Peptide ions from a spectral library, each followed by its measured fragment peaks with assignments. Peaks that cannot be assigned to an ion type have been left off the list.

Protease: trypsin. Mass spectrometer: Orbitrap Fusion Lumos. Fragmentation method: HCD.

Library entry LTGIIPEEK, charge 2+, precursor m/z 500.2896
84.081 5 imm K-17
86.097 100 imm L/I
129.103 11 y1-18
130.087 5 y1-17
147.113 10 y1
187.145 25 a2
197.129 4 b2-18
215.140 15 b2
254.151 6 b3-18
258.146 4 y2-18
276.156 6 y2
502.252 34 y4
615.336 11 y5
785.441 21 y7
886.488 8 y8
Conf.: almost certain

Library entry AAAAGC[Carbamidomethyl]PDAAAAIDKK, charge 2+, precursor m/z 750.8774
115.087 15 a2
129.103 9 y1-18
133.043 9 imm C(cam)
143.082 23 b2
147.113 7 y1
214.119 46 b3
218.060 5 int GC[Carbamidomethyl]
257.161 10 a4
271.141 9 int AAAG
275.209 16 y2
285.156 18 b4
289.097 11 int AGC[Carbamidomethyl]
314.183 7 a5
342.178 15 b5
360.135 8 int AAGC[Carbamidomethyl]
386.150 8 int AGC[Carbamidomethyl]P
390.236 11 y3
474.214 7 a6
497.237 11 int PDAAAA
500.279 10 y10^2
502.209 16 b6
503.320 10 y4
574.357 10 y5
580.293 9 y11^2
644.323 6 y13^2
645.395 11 y6
679.842 6 y14^2
680.343 7 y14^2 isotope
714.289 4 b8
716.431 9 y7
787.469 14 y8
902.495 5 y9
981.537 4 y10-18
999.548 100 y10
1159.573 9 y11
1216.600 21 y12
1287.636 5 y13
Conf.: almost certain